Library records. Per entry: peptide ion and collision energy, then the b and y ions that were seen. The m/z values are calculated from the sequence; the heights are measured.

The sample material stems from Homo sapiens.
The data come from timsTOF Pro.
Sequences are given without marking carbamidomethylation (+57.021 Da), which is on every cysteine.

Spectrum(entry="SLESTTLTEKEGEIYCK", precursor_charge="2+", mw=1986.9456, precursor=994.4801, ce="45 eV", peaks=[(201.123,100.0,"b2"),(307.143,44.6,"y2"),(330.166,17.7,"b3"),(470.207,42.3,"y3"),(583.291,9.2,"y4"),(619.293,34.6,"b6"),(712.333,22.3,"y5"),(732.377,8.5,"b7"),(769.355,28.5,"y6"),(898.398,43.1,"y7"),(1026.492,8.5,"y8"),(1090.563,36.2,"b10"),(1155.535,16.9,"y9"),(1219.605,9.2,"b11"),(1256.583,17.7,"y10"),(1369.667,34.6,"y11"),(1470.714,42.3,"y12")])

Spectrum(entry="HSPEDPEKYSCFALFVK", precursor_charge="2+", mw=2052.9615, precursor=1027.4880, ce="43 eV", peaks=[(225.098,18.2,"b2"),(246.181,98.2,"y2"),(393.250,78.2,"y3"),(451.194,20.0,"b4"),(566.221,78.2,"b5"),(577.371,41.8,"y5"),(971.502,100.0,"y8"),(1083.474,36.4,"b9"),(1488.755,70.9,"y12")])

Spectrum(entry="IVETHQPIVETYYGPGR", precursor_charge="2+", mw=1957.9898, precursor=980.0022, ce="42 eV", peaks=[(386.215,95.4,"y4"),(443.250,56.3,"b4"),(549.278,23.0,"y5"),(580.309,40.2,"b5"),(708.367,100.0,"b6"),(813.389,41.4,"y7"),(918.504,48.3,"b8"),(942.432,11.5,"y8"),(1041.500,14.9,"y9"),(1247.663,11.5,"b11"),(1251.637,16.1,"y11"),(1379.695,27.6,"y12")])

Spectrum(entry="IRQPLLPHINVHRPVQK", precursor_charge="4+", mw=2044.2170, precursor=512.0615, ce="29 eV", peaks=[(361.240,50.0,"b6^2"),(398.251,17.2,"b3"),(471.293,9.0,"y4"),(478.295,99.2,"b8^2"),(545.828,18.0,"y9^2"),(591.859,38.5,"b10^2"),(608.388,41.0,"b5"),(614.357,100.0,"y10^2"),(662.883,18.8,"y11^2"),(721.472,8.2,"b6"),(764.453,9.0,"y6"),(824.494,9.0,"y14^2"),(863.521,8.2,"y7"),(977.564,19.7,"y8"),(1090.648,9.0,"y9")])

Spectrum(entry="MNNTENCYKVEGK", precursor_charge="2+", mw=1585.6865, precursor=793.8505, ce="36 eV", peaks=[(204.134,66.7,"y2"),(333.177,85.5,"y3"),(360.134,100.0,"b3"),(432.245,73.3,"y4"),(461.181,67.8,"b4"),(560.340,100.0,"y5"),(723.404,58.9,"y6"),(883.434,64.5,"y7"),(997.477,36.7,"y8"),(1027.361,28.9,"b8"),(1254.524,27.8,"b10")])

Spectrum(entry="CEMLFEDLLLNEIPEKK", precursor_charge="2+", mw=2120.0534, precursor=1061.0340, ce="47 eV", peaks=[(275.208,100.0,"y2"),(421.121,62.0,"b3"),(501.303,26.1,"y4"),(534.205,46.7,"b4"),(614.387,22.8,"y5"),(681.273,14.1,"b5"),(743.430,33.7,"y6"),(810.316,26.1,"b6"),(857.473,23.9,"y7"),(925.343,66.3,"b7"),(1038.427,22.8,"b8"),(1083.641,44.6,"y9"),(1151.511,14.1,"b9"),(1264.595,52.2,"b10"),(1311.752,10.9,"y11"),(1440.794,22.8,"y12"),(1587.863,27.2,"y13")])

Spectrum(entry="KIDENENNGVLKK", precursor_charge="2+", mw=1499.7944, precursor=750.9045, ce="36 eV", peaks=[(275.208,43.3,"y2"),(357.213,83.3,"b3"),(486.256,96.7,"b4"),(658.425,100.0,"y6"),(729.341,66.7,"b6"),(901.510,16.7,"y8"),(957.427,18.3,"b8"),(1226.601,46.7,"b11")])

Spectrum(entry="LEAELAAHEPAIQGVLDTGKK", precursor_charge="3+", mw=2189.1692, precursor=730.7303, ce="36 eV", peaks=[(243.134,29.5,"b2"),(314.171,48.0,"b3"),(331.198,21.5,"y6^2"),(332.229,23.5,"y3"),(409.243,72.0,"y8^2"),(418.219,14.0,"b8^2"),(433.277,36.5,"y4"),(443.214,39.0,"b4"),(473.272,30.0,"y9^2"),(482.740,14.5,"b9^2"),(529.814,29.0,"y10^2"),(531.267,22.0,"b10^2"),(548.304,30.0,"y5"),(556.298,13.0,"b5"),(565.332,25.5,"y11^2"),(566.785,30.5,"b11^2"),(613.859,26.5,"y12^2"),(623.327,42.0,"b12^2"),(627.335,27.0,"b6"),(661.388,48.5,"y6"),(678.380,21.5,"y13^2"),(687.357,28.0,"b13^2"),(715.867,15.5,"b14^2"),(746.910,18.5,"y14^2"),(760.456,20.5,"y7"),(765.402,22.0,"b15^2"),(782.428,55.0,"y15^2"),(817.478,100.0,"y8"),(817.947,59.0,"y16^2"),(835.431,5.0,"b8"),(874.489,26.0,"y17^2"),(939.010,27.0,"y18^2"),(945.536,27.0,"y9"),(964.473,52.5,"b9"),(974.529,38.5,"y19^2"),(1039.050,46.0,"y20^2"),(1058.620,14.5,"y10"),(1061.526,5.0,"b10"),(1132.563,24.0,"b11"),(1226.710,12.5,"y12"),(1245.647,6.0,"b12"),(1355.753,5.5,"y13")])

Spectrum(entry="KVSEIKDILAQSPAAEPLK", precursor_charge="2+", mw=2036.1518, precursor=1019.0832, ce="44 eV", peaks=[(260.197,100.0,"y2"),(357.250,37.7,"y3"),(557.329,42.3,"y5"),(800.451,25.4,"b7"),(812.451,7.7,"y8"),(1124.631,38.5,"y11"),(1225.715,16.9,"b11")])

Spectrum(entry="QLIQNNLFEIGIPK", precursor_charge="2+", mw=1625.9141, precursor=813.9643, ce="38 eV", peaks=[(242.150,90.0,"b2"),(244.166,100.0,"y2"),(355.234,58.7,"b3"),(414.271,55.0,"y4"),(483.293,13.7,"b4"),(527.355,68.8,"y5"),(597.336,15.0,"b5"),(656.398,46.2,"y6"),(803.466,56.2,"y7"),(916.550,42.5,"y8"),(1030.593,13.7,"y9"),(1144.636,30.0,"y10"),(1270.679,15.0,"b11"),(1272.695,56.2,"y11")])